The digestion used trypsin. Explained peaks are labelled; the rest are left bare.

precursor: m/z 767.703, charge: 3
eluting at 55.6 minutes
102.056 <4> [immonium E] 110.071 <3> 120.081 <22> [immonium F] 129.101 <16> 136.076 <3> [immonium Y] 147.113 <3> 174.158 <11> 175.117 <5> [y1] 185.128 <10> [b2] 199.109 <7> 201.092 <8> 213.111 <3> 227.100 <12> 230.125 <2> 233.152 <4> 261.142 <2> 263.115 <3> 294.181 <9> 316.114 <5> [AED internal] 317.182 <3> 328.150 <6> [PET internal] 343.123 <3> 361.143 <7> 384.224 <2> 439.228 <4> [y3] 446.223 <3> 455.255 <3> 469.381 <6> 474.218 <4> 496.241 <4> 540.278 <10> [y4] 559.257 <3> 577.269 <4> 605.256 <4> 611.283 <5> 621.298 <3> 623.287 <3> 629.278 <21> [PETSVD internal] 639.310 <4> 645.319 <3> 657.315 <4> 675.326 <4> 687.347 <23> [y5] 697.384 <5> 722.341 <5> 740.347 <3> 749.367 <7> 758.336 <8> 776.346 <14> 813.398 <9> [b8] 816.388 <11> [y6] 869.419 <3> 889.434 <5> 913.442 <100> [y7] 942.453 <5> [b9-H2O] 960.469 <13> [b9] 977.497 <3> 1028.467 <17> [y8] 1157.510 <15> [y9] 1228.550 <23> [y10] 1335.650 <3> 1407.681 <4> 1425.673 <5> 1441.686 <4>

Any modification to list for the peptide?
No, nothing to report.

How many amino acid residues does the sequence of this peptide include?
It has 20 residues.

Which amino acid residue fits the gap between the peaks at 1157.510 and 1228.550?
Here the gap is 71.040, a match for alanine (A) with its residue mass of 71.037.

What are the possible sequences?
* IAPETSVDFIAEDPEFTTYR, almost certain